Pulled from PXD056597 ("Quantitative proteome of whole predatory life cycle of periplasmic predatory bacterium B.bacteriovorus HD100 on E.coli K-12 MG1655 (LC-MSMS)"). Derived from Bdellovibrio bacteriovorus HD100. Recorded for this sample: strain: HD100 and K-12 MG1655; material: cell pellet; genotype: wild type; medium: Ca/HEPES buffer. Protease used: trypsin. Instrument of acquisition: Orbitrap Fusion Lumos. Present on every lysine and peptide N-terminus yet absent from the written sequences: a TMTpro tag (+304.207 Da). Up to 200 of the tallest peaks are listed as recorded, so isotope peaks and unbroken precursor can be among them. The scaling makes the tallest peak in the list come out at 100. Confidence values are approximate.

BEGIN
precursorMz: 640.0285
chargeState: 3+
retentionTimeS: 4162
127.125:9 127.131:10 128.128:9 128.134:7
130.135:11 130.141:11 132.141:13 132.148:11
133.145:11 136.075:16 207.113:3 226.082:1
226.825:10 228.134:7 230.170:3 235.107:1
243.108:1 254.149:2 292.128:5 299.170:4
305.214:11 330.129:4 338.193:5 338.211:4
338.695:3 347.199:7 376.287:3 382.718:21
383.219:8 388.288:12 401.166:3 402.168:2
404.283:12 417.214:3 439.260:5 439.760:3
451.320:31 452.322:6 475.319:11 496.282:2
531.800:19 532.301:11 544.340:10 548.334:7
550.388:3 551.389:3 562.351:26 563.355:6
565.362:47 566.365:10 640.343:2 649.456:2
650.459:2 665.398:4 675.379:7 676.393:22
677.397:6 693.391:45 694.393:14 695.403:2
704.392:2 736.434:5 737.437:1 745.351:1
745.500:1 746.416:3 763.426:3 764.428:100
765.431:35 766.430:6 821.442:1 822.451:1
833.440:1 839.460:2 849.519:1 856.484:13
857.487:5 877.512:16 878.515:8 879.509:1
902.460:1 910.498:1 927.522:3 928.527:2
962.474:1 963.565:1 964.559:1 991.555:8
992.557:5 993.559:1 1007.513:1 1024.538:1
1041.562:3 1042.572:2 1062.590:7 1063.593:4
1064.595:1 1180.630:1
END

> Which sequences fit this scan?
VASMAINAYQNK (0.99)

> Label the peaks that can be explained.
m/z 764.428: b5
m/z 565.362: y2
m/z 693.391: b4
m/z 765.431: b5 isotope
m/z 451.320: y1
m/z 562.351: b3
m/z 676.393: y3-NH3
m/z 877.512: b6
m/z 136.075: Imm-Y
m/z 694.393: b4 isotope
m/z 856.484: y4
m/z 132.141: reporter ion
m/z 404.283: b1
m/z 305.214: cleaved tag
m/z 132.148: reporter ion
m/z 133.145: reporter ion
m/z 130.141: reporter ion
m/z 130.135: reporter ion
m/z 475.319: b2
m/z 566.365: y2 isotope
m/z 544.340: b3-H2O
m/z 127.131: reporter ion
m/z 128.128: reporter ion
m/z 127.125: reporter ion
m/z 991.555: b7
m/z 878.515: b6 isotope
m/z 128.134: reporter ion
m/z 228.134: internal-IN
m/z 548.334: y2-NH3
m/z 1062.590: b8
m/z 675.379: b4-H2O
m/z 563.355: b3 isotope
m/z 766.430: b5 2nd isotope
m/z 452.322: y1 isotope
m/z 677.397: y3-NH3 isotope
m/z 857.487: y4 isotope
m/z 736.434: a5
m/z 992.557: b7 isotope
m/z 292.128: internal-YQ
m/z 1063.593: b8 isotope
m/z 665.398: a4
m/z 299.170: internal-AIN
m/z 927.522: y5
m/z 1041.562: y6
m/z 376.287: a1
m/z 207.113: internal-AY-CO
m/z 746.416: b5-H2O
m/z 839.460: y4-NH3
m/z 695.403: b4 2nd isotope
m/z 928.527: y5 isotope
m/z 1042.572: y6 isotope
m/z 235.107: internal-AY
m/z 1024.538: y6-NH3
m/z 849.519: a6
m/z 243.108: internal-QN
m/z 737.437: a5 isotope
m/z 910.498: y5-NH3
m/z 963.565: a7
m/z 1064.595: b8 2nd isotope
m/z 993.559: b7 2nd isotope

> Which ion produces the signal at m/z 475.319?
The signal at m/z 475.319 corresponds to b2, namely the first 2 residues (VA), charge 1+.